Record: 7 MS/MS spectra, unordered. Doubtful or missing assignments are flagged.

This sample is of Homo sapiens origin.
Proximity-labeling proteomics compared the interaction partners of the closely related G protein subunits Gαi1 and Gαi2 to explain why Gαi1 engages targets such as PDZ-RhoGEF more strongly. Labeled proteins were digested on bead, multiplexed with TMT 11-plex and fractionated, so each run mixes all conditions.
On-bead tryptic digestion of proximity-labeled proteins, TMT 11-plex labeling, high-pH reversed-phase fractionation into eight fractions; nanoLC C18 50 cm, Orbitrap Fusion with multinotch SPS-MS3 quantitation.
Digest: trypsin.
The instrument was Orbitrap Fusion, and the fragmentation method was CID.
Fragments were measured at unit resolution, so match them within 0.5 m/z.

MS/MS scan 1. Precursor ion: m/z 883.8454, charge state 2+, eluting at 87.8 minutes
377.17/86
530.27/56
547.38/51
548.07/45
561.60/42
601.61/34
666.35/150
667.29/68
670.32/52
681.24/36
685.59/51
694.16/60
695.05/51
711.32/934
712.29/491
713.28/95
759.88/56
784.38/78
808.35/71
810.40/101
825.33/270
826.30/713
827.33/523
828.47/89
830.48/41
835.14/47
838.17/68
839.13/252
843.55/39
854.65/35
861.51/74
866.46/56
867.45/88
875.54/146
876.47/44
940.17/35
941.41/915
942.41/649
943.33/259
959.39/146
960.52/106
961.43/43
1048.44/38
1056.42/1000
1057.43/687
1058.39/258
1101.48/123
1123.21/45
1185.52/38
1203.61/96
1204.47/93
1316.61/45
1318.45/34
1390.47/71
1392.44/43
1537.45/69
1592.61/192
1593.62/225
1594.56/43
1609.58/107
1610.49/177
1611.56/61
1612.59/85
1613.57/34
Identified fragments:
ion	m/z
y5	711.32
y6 +N(deam)	826.30
y7 +D	941.41
y8 +C(cam)	1101.48
y10 +C(cam)E	1390.47
b1 +(tmt)-F	377.17
b3 +C(cam)E	666.35
b6 +C(cam)DN(deam)	1056.42
b7 +F	1203.61
b10 +NC(cam)D	1592.61
b7-18	1185.52
b3 isotope	667.29
y5 isotope	712.29
y7 isotope	942.41
b6 isotope	1057.43
b10 isotope	1593.62
Top candidate: (tmt)-FC(cam)EC(cam)DN(deam)FNC(cam)DR (prob. 0.85)
Calculated monoisotopic mass: 1765.6697 Da; Source protein: Integrin beta-1 (ITGB1, P05556)

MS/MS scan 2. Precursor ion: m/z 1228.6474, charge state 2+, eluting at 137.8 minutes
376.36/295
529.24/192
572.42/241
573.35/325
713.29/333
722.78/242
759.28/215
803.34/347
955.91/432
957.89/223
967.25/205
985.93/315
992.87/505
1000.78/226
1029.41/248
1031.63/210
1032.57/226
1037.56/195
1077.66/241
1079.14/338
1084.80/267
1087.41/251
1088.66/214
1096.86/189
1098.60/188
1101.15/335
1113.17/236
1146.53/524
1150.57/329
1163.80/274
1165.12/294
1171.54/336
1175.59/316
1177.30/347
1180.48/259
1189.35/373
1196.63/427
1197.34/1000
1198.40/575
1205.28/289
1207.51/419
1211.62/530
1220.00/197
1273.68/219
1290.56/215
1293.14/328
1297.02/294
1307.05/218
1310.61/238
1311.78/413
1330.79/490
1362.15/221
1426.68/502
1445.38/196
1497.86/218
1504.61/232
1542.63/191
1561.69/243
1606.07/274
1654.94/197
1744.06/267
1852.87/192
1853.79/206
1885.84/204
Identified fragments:
ion	m/z
y1 +K(tmt)	376.36
y4 +SSY	713.29
y8	1196.63
y9 +N	1310.61
y15^2	992.87
b3 +(tmt)-ELT	573.35
b5 +TE	803.34
b7 +ID	1031.63
b8 +N(deam)	1146.53
b13	1744.06
Top candidate: (tmt)-ELTTEIDN(deam)NIEQISSYK(tmt) (prob. 0.50) or (tmt)-ELTTEIDNNIEQ(deam)ISSYK(tmt) (prob. 0.40) or (tmt)-ELTTEIDNN(deam)IEQISSYK(tmt) (prob. 0.05)
Too few site-determining ions to place the modification firmly.
Source protein: Keratin, type I cytoskeletal 10 (KRT10, P13645)

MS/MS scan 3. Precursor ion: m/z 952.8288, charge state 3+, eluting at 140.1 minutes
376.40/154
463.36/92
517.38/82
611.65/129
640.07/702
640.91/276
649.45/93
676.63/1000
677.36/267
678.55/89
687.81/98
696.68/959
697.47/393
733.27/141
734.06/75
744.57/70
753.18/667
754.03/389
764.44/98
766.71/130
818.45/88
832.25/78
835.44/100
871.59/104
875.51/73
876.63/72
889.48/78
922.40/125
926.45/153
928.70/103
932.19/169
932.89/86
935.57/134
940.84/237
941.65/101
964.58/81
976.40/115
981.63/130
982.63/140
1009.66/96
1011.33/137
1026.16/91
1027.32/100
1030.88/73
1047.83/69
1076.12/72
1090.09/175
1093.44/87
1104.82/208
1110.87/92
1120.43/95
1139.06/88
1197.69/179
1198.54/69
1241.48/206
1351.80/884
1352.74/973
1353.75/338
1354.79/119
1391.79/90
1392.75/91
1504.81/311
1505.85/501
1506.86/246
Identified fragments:
ion	m/z
y1 +K(tmt)	376.40
y2 +S	463.36
y4 +DA	649.45
y5 +W	835.44
y6 +F	982.63
y8 +SQ	1197.69
y10 +PG	1351.80
y10^2	676.63
y11^2 +I	733.27
b3 +(tmt)-SSL	517.38
b5 +SC(cam)	764.44
b7 +SL	964.58
b10^2 +QEG	640.07
b11 +L	1391.79
b11^2	696.68
b12 +I	1504.81
b12^2	753.18
b17^2	1011.33
b16-18^2	928.70
y8 isotope	1198.54
b11 isotope	1392.75
Top candidate: (tmt)-SSLSC(cam)SLQEGLIPGSQFWDASK(tmt) as its M+1 isotope (prob. 0.90) or (tmt)-SSLSC(cam)SLQEGLIPGSQ(deam)FWDASK(tmt) (prob. 0.05)
Deamidation and a 13C precursor both add about 1 Da.
Calculated monoisotopic mass: 2854.4577 Da; Source protein: DNA mismatch repair protein Msh6 (MSH6, P52701)

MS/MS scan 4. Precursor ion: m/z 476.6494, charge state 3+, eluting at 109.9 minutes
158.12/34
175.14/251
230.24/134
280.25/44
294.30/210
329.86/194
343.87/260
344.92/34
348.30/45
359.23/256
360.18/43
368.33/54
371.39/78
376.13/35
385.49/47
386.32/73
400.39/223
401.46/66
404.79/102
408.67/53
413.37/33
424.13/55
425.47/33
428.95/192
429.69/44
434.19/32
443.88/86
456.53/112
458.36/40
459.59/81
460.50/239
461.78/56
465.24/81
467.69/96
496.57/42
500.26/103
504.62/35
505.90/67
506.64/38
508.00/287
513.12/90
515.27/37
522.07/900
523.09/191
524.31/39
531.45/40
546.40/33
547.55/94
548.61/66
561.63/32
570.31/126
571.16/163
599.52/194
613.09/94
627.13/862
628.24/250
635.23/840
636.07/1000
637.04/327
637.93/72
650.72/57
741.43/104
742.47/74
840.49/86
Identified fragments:
ion	m/z
y1 +R	175.14
y4 +WPL	571.16
y6 +LG	741.43
y6^2	371.39
y7 +V	840.49
b1^2 +(tmt)-K(tmt)	294.30
b2^2 +V	343.87
b3^2 +L	400.39
b4^2 +G	428.95
b5^2 +W	522.07
b6^2 +P	570.31
b7^2 +L	627.13
Top candidate: (tmt)-K(tmt)VLGWPLR as its M+1 isotope (prob. 0.99)
Calculated monoisotopic mass: 1425.9226 Da

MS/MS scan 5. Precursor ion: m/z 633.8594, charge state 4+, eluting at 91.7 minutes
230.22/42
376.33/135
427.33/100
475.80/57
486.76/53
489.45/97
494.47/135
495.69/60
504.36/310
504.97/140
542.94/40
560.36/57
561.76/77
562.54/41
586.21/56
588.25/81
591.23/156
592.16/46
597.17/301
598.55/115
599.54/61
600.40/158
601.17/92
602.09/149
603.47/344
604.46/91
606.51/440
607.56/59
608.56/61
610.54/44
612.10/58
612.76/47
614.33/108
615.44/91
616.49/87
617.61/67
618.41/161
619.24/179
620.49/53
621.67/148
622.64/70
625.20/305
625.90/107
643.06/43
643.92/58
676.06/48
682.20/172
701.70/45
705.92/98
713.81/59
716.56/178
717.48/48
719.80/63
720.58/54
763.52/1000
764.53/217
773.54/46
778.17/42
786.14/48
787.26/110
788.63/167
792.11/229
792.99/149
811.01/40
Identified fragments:
ion	m/z
y1 +K(tmt)	376.33
y2 +L	489.45
y3 +N	603.47
y4 +L	716.56
y5^2 +H	427.33
y7^2 +GP	504.36
y11^2	773.54
y14^3 +QSN	625.90
b5^2	494.47
b8^2 +PYY	705.92
b9^2 +N(deam)	763.52
b10^2 +G	792.11
b12^3 +PH	606.51
y3 isotope	604.46
y4 isotope	717.48
Top candidate: (tmt)-K(tmt)AQSNPYYN(deam)GPHLNLK(tmt) (prob. 0.98)
Calculated monoisotopic mass: 2531.4105 Da; Source protein: LIM domain only protein 7 (LMO7, Q8WWI1)

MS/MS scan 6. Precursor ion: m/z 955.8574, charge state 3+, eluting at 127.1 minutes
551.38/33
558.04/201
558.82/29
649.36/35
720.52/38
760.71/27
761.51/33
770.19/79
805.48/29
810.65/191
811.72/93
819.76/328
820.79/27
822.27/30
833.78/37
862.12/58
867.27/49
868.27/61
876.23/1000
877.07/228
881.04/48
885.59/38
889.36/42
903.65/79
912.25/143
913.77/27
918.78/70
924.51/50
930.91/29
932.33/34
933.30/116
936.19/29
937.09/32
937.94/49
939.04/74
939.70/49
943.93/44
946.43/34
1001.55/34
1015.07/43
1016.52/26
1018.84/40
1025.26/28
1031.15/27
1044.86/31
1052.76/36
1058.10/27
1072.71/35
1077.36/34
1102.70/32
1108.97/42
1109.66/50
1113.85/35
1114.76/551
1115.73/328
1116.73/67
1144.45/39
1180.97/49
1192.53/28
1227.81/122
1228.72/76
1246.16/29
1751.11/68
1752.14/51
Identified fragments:
ion	m/z
y4	649.36
y5 +A	720.52
y6 +L	833.78
y9 +PPS	1114.76
y9^2	558.04
y10 +L	1227.81
y19^2	1052.76
b3 +(tmt)-AHL	551.38
b5 +PL	761.51
b13^2	770.19
b14^2 +V	819.76
b15 +L	1751.11
b15^2	876.23
b21^2	1144.45
y7-17	903.65
b14-18^2	810.65
y9 isotope	1115.73
y10 isotope	1228.72
b15 isotope	1752.14
Top candidate: (tmt)-AHLPLGQSNSC(cam)GSVLPPSLAAMAK(tmt) as its M+1 isotope (prob. 0.90)
Calculated monoisotopic mass: 2863.5454 Da; Source protein: Pleckstrin homology-like domain family B member 2 (PHLDB2, Q86SQ0)

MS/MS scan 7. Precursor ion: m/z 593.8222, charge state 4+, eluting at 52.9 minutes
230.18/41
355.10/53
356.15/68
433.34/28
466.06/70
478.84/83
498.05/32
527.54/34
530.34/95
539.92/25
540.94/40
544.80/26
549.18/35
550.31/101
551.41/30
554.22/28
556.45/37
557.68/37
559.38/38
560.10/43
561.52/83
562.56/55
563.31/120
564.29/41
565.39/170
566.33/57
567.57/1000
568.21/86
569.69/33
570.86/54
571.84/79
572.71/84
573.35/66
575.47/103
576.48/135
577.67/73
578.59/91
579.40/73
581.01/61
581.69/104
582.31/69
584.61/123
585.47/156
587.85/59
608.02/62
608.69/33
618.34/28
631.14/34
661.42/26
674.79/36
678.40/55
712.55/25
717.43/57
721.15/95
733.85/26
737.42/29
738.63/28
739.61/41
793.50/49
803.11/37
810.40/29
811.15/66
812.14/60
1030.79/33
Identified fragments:
ion	m/z
y3 +SSK(tmt)	550.31
y4 +Q	678.40
y5 +D	793.50
y8^2 +GTH	544.80
y9^2 +G	573.35
y12^2 +PPT	721.15
b6^2	563.31
y3 isotope	551.41
Top candidate: (tmt)-K(tmt)SPC(cam)PPTGGTHDQSSK(tmt) as its M+1 isotope (prob. 0.99)
Calculated monoisotopic mass: 2370.2570 Da; Source protein: Protein Shroom4 (SHROOM4, Q9ULL8)